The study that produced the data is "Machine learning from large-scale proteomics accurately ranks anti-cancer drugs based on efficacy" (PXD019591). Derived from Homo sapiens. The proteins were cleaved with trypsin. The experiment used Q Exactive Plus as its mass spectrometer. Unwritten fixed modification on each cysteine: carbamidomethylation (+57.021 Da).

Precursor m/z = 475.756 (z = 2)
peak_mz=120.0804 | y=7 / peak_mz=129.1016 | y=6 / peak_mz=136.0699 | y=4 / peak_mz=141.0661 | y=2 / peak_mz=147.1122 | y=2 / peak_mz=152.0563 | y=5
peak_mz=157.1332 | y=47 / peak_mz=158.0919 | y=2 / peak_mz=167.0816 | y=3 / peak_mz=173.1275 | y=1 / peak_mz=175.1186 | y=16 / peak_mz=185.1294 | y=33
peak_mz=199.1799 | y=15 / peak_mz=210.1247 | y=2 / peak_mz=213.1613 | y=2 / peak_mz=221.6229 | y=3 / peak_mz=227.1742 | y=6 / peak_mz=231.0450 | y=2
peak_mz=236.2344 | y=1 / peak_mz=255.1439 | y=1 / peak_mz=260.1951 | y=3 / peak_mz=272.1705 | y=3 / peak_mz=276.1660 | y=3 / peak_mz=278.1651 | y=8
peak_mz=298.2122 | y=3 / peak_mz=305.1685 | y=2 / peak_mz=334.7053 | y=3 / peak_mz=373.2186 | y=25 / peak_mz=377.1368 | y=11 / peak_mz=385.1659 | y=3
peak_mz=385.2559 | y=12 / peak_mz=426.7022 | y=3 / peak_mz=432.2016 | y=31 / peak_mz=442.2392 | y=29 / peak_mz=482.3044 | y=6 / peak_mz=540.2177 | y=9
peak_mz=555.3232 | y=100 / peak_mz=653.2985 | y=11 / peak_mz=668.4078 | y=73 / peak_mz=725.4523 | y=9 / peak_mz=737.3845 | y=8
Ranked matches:
- ALILS(ph)PTR - 95%
- ALIIS(ph)PTR - 5%
Mods: phosphorylation on S5 | Matched intensity: 75% | Bonds covered: 6 of 7 | Neutral mass: 949.497 Da
Fragment matches for the leading candidate: [(555.32, "y5-98"), (668.41, "y6-98"), (157.13, "a2"), (185.13, "b2"), (442.24, "y4-98"), (373.22, "y3"), (175.12, "y1"), (199.18, "int(LI-28)"), (653.30, "y5"), (540.22, "y4"), (278.17, "y5-98^2"), (227.17, "int(LI)"), (298.21, "b3"), (276.17, "y2"), (334.71, "y6-98^2"), (221.62, "y4-98^2"), (158.09, "y1-17")]